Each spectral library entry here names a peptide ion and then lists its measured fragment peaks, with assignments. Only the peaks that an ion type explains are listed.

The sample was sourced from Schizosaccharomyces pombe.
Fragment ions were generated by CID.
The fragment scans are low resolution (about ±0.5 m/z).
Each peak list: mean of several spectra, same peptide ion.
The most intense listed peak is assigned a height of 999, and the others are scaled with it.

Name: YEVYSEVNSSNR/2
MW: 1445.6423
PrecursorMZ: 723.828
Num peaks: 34
265.10 166 a2
289.20 88 y2
293.20 391 b2
376.20 130 y3
392.20 270 b3
393.40 30 b3 M+1
463.30 284 y4
527.20 112 a4
555.30 178 b4
560.30 194 y5-NH3
577.30 795 y5
624.30 208 b5-H2O
642.30 129 b5
676.40 480 y6
677.40 127 y6 M+1
714.90 634 precursor-H2O++
771.30 136 b6
788.40 102 y7-NH3
805.40 336 y7
806.40 76 y7 M+1
852.40 149 b7-H2O
870.40 241 b7
871.40 86 b7 M+1
874.40 100 y8-H2O
892.40 894 y8
893.60 208 y8 M+1
1038.50 137 y9-NH3
1055.50 999 y9
1056.50 294 y9 M+1
1071.60 107 b9
1072.50 77 b9 M+1
1154.50 571 y10
1155.60 200 y10 M+1
1158.50 75 b10
Confidence: firm